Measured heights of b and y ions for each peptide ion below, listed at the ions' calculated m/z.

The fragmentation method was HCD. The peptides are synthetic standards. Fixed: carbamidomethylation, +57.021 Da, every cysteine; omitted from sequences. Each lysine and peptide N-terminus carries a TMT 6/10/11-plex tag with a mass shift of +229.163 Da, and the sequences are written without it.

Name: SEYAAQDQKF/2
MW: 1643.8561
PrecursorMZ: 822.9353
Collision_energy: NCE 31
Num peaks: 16
317.202 22 b1
446.245 56 b2
523.344 22 y2
609.308 44 b3
651.403 100 y3
680.345 44 b4
740.396 56 b9^2+
751.382 33 b5
766.430 22 y4
879.441 22 b6
894.488 22 y5
965.525 33 y6
994.468 89 b7
1036.562 22 y7
1122.526 11 b8
1199.626 22 y8

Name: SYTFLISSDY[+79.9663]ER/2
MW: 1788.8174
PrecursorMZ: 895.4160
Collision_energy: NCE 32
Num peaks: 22
175.119 76 y1
304.162 8 y2
317.202 57 b1
480.266 45 b2
547.191 91 y3
581.313 57 b3
662.218 9 y4
728.382 65 b4
749.250 22 y5
836.282 80 y6
841.466 100 b5
949.366 44 y7
954.550 70 b6
1041.582 20 b7
1062.450 28 y8
1128.614 5 b8
1209.519 23 y9
1243.641 33 b9
1310.566 20 y10
1473.630 15 y11
1486.670 3 b10
1615.713 17 b11

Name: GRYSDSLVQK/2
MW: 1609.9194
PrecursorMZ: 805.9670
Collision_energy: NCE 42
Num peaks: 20
287.192 12 b1
376.276 59 y1
404.711 6 b5^2+
443.293 20 b2
448.227 5 b6^2+
504.334 35 y2
504.769 5 b7^2+
603.403 14 y3
606.356 5 b3
693.388 8 b4
716.487 7 y4
803.519 31 y5
808.415 100 b5
895.447 8 b6
918.546 4 y6
1005.578 4 y7
1008.531 9 b7
1107.600 7 b8
1168.641 5 y8
1235.658 11 b9

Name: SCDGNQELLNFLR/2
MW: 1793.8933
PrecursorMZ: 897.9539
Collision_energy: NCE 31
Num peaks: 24
175.119 46 y1
288.203 7 y2
317.202 20 b1
435.271 9 y3
477.233 10 b2
549.314 11 y4
592.260 100 b3
649.281 5 b4
662.398 9 y5
763.324 11 b5
775.482 23 y6
891.383 10 b6
904.525 6 y7
1020.425 29 b7
1032.584 5 y8
1133.509 18 b8
1146.627 3 y9
1203.648 53 y10
1246.594 12 b9
1318.675 6 y11
1360.636 8 b10
1478.706 8 y12
1507.705 6 b11
1620.789 8 b12

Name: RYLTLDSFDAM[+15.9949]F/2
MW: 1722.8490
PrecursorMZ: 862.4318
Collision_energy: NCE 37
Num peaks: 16
166.086 4 y1
313.122 7 y2
386.271 3 b1
496.292 39 b6^2+
539.808 8 b7^2+
549.335 1 b2
613.343 5 b8^2+
670.856 100 b9^2+
706.375 19 b10^2+
763.466 3 b4
876.550 4 b5
991.577 21 b6
1078.609 5 b7
1225.678 1 b8
1340.705 31 b9
1411.742 5 b10

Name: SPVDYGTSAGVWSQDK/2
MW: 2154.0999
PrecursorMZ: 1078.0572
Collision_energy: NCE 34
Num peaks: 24
317.202 67 b1
376.276 82 y1
491.303 19 y2
513.323 14 b3
619.361 11 y3
628.350 100 b4
706.393 37 y4
791.414 15 b5
848.435 7 b6
892.473 36 y5
949.483 7 b7
991.541 9 y6
1036.515 6 b8
1048.562 22 y7
1107.552 7 b9
1119.600 7 y8
1164.573 16 b10
1206.632 16 y9
1263.642 14 b11
1307.679 6 y10
1364.701 20 y11
1449.721 8 b12
1527.764 26 y12
1642.791 8 y13

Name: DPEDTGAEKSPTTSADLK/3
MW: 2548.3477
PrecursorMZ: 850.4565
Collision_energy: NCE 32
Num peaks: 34
345.197 100 b1
376.276 17 y1
442.250 2 b2
489.360 65 y2
531.306 2 y8^2+
571.292 7 b3
574.822 1 y9^2+
604.387 7 y3
675.424 5 y4
686.319 41 b4
701.367 22 b9^2+
744.883 37 b10^2+
753.451 20 y10^2+
762.456 9 y5
787.367 3 b5
793.409 1 b11^2+
817.972 7 y11^2+
843.933 11 b12^2+
853.490 3 y12^2+
863.504 8 y6
882.001 7 y13^2+
894.457 6 b13^2+
915.426 3 b7
932.525 41 y14^2+
937.973 3 b14^2+
964.551 2 y7
973.491 3 b15^2+
990.039 6 y15^2+
1031.005 36 b16^2+
1044.468 6 b8
1061.604 17 y8
1087.547 5 b17^2+
1103.086 46 y17^2+
1148.636 6 y9

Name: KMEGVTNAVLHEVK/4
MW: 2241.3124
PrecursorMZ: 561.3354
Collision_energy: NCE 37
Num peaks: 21
294.218 1 b1^2+
359.738 2 b2^2+
371.226 26 y4^2+
376.276 32 y1
424.259 6 b3^2+
427.768 5 y5^2+
452.770 4 b4^2+
475.344 31 y2
477.303 5 y6^2+
502.304 10 b5^2+
512.821 2 y7^2+
546.985 5 b11^3+
552.828 11 b6^2+
589.999 3 b12^3+
604.387 42 y3
609.849 61 b7^2+
645.368 100 b8^2+
694.902 48 b9^2+
741.446 22 y4
751.444 19 b10^2+
854.530 7 y5

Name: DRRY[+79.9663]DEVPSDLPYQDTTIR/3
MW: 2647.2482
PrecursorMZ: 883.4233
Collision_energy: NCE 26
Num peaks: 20
175.119 7 y1
345.197 29 b1
490.298 26 y4
497.254 8 y8^2+
508.232 49 b5^2+
572.753 21 b6^2+
622.287 37 b7^2+
670.814 3 b8^2+
703.352 10 y12^2+
714.330 4 b9^2+
771.843 100 b10^2+
828.385 33 b11^2+
993.500 25 y8
1079.986 15 b15^2+
1106.584 30 y9
1152.536 10 y18^2+
1237.576 3 b18^2+
1405.696 12 y12
1504.764 3 y13
1633.807 6 y14